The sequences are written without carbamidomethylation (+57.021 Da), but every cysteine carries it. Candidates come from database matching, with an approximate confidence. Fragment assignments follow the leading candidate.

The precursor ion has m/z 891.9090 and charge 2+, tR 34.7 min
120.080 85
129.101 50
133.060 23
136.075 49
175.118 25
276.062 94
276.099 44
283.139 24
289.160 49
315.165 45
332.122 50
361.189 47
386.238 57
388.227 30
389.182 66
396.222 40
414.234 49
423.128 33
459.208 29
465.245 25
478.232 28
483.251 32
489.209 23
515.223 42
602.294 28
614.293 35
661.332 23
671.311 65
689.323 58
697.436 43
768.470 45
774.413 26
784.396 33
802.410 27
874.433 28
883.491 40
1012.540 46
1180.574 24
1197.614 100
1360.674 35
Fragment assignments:
175.118,y1
289.160,y3
388.227,y4
697.436,y7
768.470,y8
883.491,y9
1012.540,y10
1197.614,y12
1360.674,y13
276.062,b2
423.128,b3
1180.574,y12-17
120.080,immonium F
136.075,immonium Y
Putative peptide: DCFYGQEDAPVIVGGR
Reliability: 0.99
Other contenders: none in contention
Modifications: only the fixed ones | Neutral mass: 1781.803 Da

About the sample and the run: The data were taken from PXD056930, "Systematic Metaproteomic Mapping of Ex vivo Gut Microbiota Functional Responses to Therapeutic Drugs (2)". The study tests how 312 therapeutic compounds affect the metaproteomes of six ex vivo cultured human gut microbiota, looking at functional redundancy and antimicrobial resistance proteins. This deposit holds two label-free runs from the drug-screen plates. Sample details: organism: human gut metagenome; material: feces (ex vivo cultured gut microbiota). Enzymatic digestion was performed using trypsin. Mass spectrometer Orbitrap Exploris 480, fragmentation HCD.